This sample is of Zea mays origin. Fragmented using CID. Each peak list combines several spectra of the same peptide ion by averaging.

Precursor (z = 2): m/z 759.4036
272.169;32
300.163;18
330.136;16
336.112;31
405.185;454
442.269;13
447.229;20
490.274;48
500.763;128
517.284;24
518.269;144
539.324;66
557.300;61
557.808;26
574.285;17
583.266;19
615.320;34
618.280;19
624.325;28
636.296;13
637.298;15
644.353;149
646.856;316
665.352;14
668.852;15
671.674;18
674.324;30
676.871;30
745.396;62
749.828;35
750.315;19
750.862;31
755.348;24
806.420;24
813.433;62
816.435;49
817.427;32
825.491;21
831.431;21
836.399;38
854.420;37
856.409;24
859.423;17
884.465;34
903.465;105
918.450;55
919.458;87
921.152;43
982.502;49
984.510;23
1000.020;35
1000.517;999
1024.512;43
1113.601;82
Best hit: AFWLPSATPEATVK
Probability: 90%
Modified residues: none; Elemental formula: C72H108N16O20; Share of listed intensity explained: 65%; Residues whose order the peaks leave open: A1-W3, P9-K14
Assigned peaks:
272.169;32 [internal-WL-28]
300.163;18 [internal-WL]
330.136;16 [?]
336.112;31 [?]
405.185;454 [b3]
442.269;13 [?]
447.229;20 [internal-FWL]
490.274;48 [a4]
500.763;128 [y10^2]
517.284;24 [?]
518.269;144 [b4]
539.324;66 [?]
557.300;61 [y11^2]
557.808;26 [y11^2 iso1]
574.285;17 [?]
583.266;19 [internal-PSATPE]
615.320;34 [b5]
618.280;19 [?]
624.325;28 [?]
636.296;13 [?]
637.298;15 [?]
644.353;149 [y6]
646.856;316 [?]
665.352;14 [?]
668.852;15 [?]
671.674;18 [?]
674.324;30 [?]
676.871;30 [?]
745.396;62 [y7]
749.828;35 [?]
750.315;19 [?]
750.862;31 [?]
755.348;24 [?]
806.420;24 [?]
813.433;62 [?]
816.435;49 [y8]
817.427;32 [y8 iso1]
825.491;21 [?]
831.431;21 [?]
836.399;38 [?]
854.420;37 [?]
856.409;24 [?]
859.423;17 [?]
884.465;34 [?]
903.465;105 [y9]
918.450;55 [?]
919.458;87 [?]
921.152;43 [?]
982.502;49 [y10-18]
984.510;23 [?]
1000.020;35 [?]
1000.517;999 [y10]
1024.512;43 [?]
1113.601;82 [y11]